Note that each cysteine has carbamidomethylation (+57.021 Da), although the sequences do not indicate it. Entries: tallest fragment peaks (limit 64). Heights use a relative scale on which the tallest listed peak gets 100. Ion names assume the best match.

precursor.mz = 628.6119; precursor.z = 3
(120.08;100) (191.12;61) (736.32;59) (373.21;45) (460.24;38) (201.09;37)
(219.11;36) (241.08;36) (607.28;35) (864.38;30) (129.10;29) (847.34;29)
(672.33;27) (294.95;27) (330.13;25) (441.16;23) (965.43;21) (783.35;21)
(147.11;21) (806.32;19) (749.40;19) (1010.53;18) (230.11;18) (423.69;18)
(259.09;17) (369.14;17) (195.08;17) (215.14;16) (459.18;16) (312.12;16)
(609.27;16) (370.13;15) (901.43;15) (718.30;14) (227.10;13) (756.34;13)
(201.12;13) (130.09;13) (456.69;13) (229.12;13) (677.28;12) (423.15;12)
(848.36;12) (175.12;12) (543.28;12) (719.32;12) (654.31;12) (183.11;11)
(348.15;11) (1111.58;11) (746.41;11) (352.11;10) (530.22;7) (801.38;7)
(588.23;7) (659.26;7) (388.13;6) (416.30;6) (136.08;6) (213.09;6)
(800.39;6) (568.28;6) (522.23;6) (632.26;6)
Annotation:
* 147.11 = y1
* 373.21 = y3
* 460.24 = y4
* 607.28 = y5
* 736.32 = y6
* 864.38 = y7
* 965.43 = y8
* 219.11 = b2
* 348.15 = b3
* 677.28 = b6
* 806.32 = b7
* 129.10 = y1-18
* 130.09 = y1-17
* 543.28 = y5-64
* 672.33 = y6-64
* 718.30 = y6-18
* 847.34 = y7-17
* 423.69 = y7-18(2+)
* 901.43 = y8-64
* 588.23 = b5-18
* 659.26 = b6-18
* 191.12 = a2
* 201.09 = AE internal
* 215.14 = LT internal
* 227.10 = PE internal
* 230.11 = TQ internal
* 241.08 = EE-18 internal
* 259.09 = EE internal
* 312.12 = AEE-18 internal
* 330.13 = AEE internal
* 120.08 = imm. F
Top candidate: FAEEEAELTQEM[+15.9949]SPEK - 0.99
Modifications: oxidation on M12 | Protein: Nucleotide exchange factor SIL1 (SIL1, Q9H173) | Protein's organism: Homo sapiens | Order taken from the database: F1-A2, E4-A6, P14-E15

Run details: In terms of species, the sample is from Homo sapiens. Acquired with HCD fragmentation.